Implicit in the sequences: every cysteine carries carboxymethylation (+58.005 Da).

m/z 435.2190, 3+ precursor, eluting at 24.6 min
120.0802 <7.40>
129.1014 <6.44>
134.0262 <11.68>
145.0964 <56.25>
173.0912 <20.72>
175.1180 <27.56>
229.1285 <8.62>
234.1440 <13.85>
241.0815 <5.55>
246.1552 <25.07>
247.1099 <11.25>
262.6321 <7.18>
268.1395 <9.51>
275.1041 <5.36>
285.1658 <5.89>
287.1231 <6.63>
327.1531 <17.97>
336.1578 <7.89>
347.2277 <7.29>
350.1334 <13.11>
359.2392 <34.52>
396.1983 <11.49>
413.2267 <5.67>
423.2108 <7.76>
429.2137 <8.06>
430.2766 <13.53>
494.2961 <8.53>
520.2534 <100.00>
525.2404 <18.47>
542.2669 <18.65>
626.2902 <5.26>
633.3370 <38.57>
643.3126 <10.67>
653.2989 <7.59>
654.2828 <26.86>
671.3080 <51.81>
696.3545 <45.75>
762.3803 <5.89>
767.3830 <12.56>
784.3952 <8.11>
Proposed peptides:
  QRQEELCLAR, 99%
Molecular formula: C52H90N18O19S; Monoisotopic mass: 1302.6350 Da; Mass error: +0.1 ppm; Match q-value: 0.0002; From protein: Retinol-binding protein 4 (RBP4, P02753); Position in protein: 172-181; Organism: Homo sapiens; Measured neutral mass: 1302.635 Da
Fragment annotation: 175.12 -> y1; 229.13 -> y2-17; 246.16 -> y2; 247.11 -> internal-LC-28; 262.63 -> b4-18^2; 268.14 -> b2-17; 275.10 -> internal-LC; 285.17 -> b2; 327.15 -> b5-18^2; 336.16 -> b5^2; 359.24 -> y3; 396.20 -> b3-17; 413.23 -> b3; 429.21 -> precursor-18^3; 520.25 -> y4; 525.24 -> b4-17; 542.27 -> b4; 633.34 -> y5; 643.31 -> a5; 653.30 -> b5-18; 654.28 -> b5-17; 671.31 -> b5; 762.38 -> y6; 784.40 -> b6

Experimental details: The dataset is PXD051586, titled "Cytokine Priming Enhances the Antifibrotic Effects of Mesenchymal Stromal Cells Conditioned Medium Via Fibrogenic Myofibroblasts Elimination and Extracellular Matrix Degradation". Sample organism: Homo sapiens. enzyme=trypsin. Spectrometer: Orbitrap Fusion.